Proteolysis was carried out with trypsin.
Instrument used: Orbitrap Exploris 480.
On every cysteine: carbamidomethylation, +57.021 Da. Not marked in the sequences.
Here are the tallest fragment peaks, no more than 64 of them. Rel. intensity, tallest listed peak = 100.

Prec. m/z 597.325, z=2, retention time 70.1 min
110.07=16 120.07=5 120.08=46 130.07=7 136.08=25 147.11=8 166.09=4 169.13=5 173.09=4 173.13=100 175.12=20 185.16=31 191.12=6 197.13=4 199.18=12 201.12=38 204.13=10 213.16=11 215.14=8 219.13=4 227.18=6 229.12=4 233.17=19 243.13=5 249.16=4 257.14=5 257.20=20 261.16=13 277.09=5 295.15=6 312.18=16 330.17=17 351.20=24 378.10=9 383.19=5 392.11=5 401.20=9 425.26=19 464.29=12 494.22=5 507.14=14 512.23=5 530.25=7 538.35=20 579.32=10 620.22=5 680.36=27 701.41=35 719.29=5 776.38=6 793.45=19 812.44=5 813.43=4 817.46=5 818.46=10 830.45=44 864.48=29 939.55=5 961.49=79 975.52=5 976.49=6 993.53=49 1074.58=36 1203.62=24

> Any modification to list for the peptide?
No, there is none to report.

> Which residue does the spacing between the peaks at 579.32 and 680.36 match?
Observed 101.04, residue mass 101.05, matched to threonine (T).

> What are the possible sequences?
1) SIEALTDIFGK (0.99)

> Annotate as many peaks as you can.
a2 at 173.13 | y9 at 993.53 | imm F at 120.08 | b2 at 201.12 | y8 at 864.48 | y6 at 680.36 | y3 at 351.20 | y7 at 793.45 | int IF-CO at 233.17 | b3 at 330.17 | int IF at 261.16 | y4 at 464.29 | y5 at 579.32 | y2 at 204.13 | b4 at 401.20 | int LT at 215.14 | y1 at 147.11 | y9-H2O at 975.52 | int IE at 243.13 | b4-H2O at 383.19 | int DI at 229.12 | int LT-H2O at 197.13